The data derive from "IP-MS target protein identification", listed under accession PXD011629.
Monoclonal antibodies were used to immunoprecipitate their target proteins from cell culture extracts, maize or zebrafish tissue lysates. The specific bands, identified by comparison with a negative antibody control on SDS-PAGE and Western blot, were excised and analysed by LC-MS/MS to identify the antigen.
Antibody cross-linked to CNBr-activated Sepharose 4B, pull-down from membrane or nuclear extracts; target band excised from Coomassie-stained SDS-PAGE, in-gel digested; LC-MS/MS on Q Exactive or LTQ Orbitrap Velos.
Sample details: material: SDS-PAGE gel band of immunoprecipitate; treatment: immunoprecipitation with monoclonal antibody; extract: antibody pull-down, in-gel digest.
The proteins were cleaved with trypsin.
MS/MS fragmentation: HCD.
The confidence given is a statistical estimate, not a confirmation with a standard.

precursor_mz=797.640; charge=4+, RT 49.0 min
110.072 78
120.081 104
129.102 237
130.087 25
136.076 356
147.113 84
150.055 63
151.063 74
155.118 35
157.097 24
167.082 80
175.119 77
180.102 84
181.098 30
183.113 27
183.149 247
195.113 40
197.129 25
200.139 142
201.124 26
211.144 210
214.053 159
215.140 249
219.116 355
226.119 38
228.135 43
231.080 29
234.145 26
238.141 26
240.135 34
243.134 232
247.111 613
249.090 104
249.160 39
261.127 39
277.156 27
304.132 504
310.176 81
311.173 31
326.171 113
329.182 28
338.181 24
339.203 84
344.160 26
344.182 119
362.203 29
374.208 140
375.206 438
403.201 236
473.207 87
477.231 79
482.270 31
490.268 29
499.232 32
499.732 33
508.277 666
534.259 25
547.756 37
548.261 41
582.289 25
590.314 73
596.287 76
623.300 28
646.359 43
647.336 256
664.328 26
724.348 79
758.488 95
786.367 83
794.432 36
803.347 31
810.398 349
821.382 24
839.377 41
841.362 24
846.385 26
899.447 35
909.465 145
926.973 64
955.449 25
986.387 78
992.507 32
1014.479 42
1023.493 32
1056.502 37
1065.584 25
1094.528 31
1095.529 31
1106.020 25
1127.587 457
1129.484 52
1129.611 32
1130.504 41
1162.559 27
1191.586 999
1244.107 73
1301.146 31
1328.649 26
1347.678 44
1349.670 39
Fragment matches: 129.102 [y1-H2O], 130.087 [y1-NH3], 136.076 [Imm-Y], 147.113 [y1], 215.140 [a2], 243.134 [b2], 310.176 [y2], 326.171 [b3-H2O], 344.182 [b3], 374.208 [internal PLY], 473.207 [b4-H2O], 482.270 [internal DIRP], 490.268 [y4-H2O], 499.232 [y8-NH3++], 499.732 [y8-NH3++ M+1], 508.277 [y4], 623.300 [y5], 786.367 [y6], 899.447 [y7], 1014.479 [y8], 1106.020 [y18++], 1162.559 [y19++], 1244.107 [y20++]
Plausible peptides:
#1 LETM[Oxidation]PLYLEDDIRPDIKDDIYDPTYK (0.99)
Formula: C143H219N31O49S
Share of listed intensity explained: 26%
Bonds covered: 12 of 25
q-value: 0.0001
Protein: Stearoyl-CoA desaturase (SCD, O00767)
Residues: 35-60
Stretches of unproven order: L1-E2, M4-L6, E9-D18, P23-T24